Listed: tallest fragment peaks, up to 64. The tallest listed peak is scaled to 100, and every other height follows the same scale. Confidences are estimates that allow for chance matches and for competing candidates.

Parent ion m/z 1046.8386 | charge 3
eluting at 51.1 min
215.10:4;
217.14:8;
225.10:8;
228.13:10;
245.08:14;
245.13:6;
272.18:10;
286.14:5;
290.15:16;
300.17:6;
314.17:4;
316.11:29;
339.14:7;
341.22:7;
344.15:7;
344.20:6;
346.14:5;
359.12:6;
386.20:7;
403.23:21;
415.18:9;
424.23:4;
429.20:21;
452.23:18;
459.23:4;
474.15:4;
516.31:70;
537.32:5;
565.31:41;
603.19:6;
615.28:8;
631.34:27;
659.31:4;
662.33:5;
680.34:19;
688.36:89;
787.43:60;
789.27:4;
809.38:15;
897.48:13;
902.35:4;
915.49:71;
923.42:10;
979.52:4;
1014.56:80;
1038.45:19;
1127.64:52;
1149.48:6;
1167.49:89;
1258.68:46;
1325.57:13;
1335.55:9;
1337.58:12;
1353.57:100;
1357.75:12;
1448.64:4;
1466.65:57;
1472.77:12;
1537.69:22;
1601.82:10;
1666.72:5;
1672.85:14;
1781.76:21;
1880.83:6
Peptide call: HSNLIDENDEWIAEDVMLVQVGDILDR, very high
PTMs: none
Precursor error: -1.1 ppm
Explained intensity: 97%
Backbone bonds with an ion: 24 of 26
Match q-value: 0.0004
Precursor neutral mass: 3137.494 Da
Order not fixed by the main ion series: H1-S2, D26-R27
Ions assigned: 290.15 -> y_2, 403.23 -> y_3, 516.31 -> y_4, 631.34 -> y_5, 688.36 -> y_6, 787.43 -> y_7, 915.49 -> y_8, 1014.56 -> y_9, 1127.64 -> y_10, 1258.68 -> y_11, 1357.75 -> y_12, 1472.77 -> y_13, 1601.82 -> y_14, 1672.85 -> y_15, 225.10 -> b_2, 339.14 -> b_3, 452.23 -> b_4, 565.31 -> b_5, 680.34 -> b_6, 809.38 -> b_7, 923.42 -> b_8, 1038.45 -> b_9, 1167.49 -> b_10, 1353.57 -> b_11, 1466.65 -> b_12, 1537.69 -> b_13, 1666.72 -> b_14, 1781.76 -> b_15, 1880.83 -> b_16, 386.20 -> y_3-NH3, 897.48 -> y_8-H2O, 662.33 -> b_6-H2O, 1149.48 -> b_10-H2O, 1335.55 -> b_11-H2O, 1448.64 -> b_12-H2O, 424.23 -> a_4, 537.32 -> a_5, 1325.57 -> a_11, 215.10 -> int. DV, 217.14 -> int. ML-CO, 228.13 -> int. NL, 245.08 -> int. DE, 245.13 -> int. ML, 272.18 -> int. WI-CO, 286.14 -> int. GDI, 300.17 -> int. WI, 314.17 -> int. IAE, 316.11 -> int. AED, 341.22 -> int. NLI, 344.15 -> int. EDV, 344.20 -> int. VML, 346.14 -> int. DVM, 359.12 -> int. DEN, 415.18 -> int. AEDV, 429.20 -> int. IAED, 459.23 -> int. DVML, 474.15 -> int. DEND

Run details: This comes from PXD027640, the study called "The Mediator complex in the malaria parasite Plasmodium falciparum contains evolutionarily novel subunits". The sample was sourced from Plasmodium falciparum 3D7. The study asks whether Plasmodium falciparum has a Mediator complex. It identifies interaction partners of the conserved Mediator subunit PfMed31 by co-immunoprecipitation of HA-tagged PfMed31 from parasites, followed by mass spectrometry. Only one pull-down run is deposited. Co-immunoprecipitation of HA-tagged PfMed31 from P. falciparum 3D7 parasites; bound proteins analysed by LC-MS/MS on a Q Exactive. Sample conditions: strain: 3D7; genotype: PfMed31 HA-tagged; treatment: bait: PfMed31-HA. Proteins were proteolysed with trypsin. Instrument | Q Exactive.